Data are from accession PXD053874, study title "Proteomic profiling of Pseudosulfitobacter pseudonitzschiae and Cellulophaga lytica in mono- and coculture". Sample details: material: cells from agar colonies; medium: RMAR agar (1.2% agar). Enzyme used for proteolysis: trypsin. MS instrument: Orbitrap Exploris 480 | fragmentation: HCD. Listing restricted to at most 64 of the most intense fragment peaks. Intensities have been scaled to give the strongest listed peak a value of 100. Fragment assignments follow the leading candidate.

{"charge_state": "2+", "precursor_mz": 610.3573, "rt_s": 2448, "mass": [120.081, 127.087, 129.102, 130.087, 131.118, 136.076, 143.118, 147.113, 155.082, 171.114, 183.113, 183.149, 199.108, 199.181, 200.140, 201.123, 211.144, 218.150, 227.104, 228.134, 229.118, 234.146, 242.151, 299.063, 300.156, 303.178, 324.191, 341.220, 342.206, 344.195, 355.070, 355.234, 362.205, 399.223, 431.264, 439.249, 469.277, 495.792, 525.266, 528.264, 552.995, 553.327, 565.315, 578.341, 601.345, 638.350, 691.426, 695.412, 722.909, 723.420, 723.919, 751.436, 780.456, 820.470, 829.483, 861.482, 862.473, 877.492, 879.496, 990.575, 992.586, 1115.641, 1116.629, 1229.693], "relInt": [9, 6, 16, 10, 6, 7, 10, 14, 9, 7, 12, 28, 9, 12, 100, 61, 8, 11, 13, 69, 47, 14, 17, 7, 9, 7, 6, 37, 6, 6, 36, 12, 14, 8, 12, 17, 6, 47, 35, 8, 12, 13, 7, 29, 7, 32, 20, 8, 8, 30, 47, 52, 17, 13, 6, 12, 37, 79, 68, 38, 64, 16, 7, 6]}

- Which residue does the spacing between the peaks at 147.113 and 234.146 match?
  The gap is 87.033, which matches serine (S), residue mass 87.032.

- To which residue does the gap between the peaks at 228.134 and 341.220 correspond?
  The separation is 113.086, consistent with leucine or isoleucine (L/I) at residue mass 113.084.

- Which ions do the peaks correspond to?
  147.11 [y1], 234.15 [y2], 362.21 [y3], 525.27 [y4], 638.35 [y5], 751.44 [y6], 879.50 [y7], 992.59 [y8], 553.33 [y9^2], 228.13 [b2], 341.22 [b3], 469.28 [b4], 129.10 [y1-H2O], 130.09 [y1-NH3], 344.20 [y3-H2O], 861.48 [y7-H2O], 862.47 [y7-NH3], 324.19 [b3-NH3], 200.14 [a2], 601.35 [p-H2O^2], 242.15 [internal-IQ], 355.23 [internal-LIQ], 136.08 [Imm-Y]

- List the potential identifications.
  NLIQLLYQSK
Reliability: 99%
Could also be: -